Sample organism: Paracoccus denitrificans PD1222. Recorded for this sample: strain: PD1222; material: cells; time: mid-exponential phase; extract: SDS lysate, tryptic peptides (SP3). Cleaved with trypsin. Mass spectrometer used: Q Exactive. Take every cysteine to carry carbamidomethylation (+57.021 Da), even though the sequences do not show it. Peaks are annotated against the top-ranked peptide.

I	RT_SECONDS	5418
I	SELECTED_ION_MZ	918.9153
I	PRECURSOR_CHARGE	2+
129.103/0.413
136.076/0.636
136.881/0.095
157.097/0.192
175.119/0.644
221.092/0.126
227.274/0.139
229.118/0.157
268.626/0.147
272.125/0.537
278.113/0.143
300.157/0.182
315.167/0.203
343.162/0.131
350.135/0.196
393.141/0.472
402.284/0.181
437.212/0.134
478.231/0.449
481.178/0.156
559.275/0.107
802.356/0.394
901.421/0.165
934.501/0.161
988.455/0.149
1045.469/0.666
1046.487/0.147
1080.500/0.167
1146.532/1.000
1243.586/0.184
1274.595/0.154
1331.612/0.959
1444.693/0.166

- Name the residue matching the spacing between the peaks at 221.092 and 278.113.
  Taking the difference yields 57.021, in agreement with glycine (G), residue mass 57.021.

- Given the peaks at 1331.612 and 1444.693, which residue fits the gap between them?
  That is a gap of 113.081, so it matches leucine or isoleucine (L/I) (residue mass 113.084).

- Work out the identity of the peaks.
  [(175.12, "y1"), (437.21, "y3"), (802.36, "y6"), (901.42, "y7"), (988.46, "y8"), (1045.47, "y9"), (1146.53, "y10"), (1274.60, "y11"), (1331.61, "y12"), (1444.69, "y13"), (221.09, "b2"), (278.11, "b3"), (393.14, "b4"), (229.12, "internal-DL"), (343.16, "internal-GGDL"), (136.08, "immonium Y")]

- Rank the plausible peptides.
    YGGDLGQTGSVSFMFDR, probability 0.99

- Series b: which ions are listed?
  b2, b3 and b4.

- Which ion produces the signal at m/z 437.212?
  The ion observed at m/z 437.212 is y3. It represents the last 3 residues (FDR), charge 1+.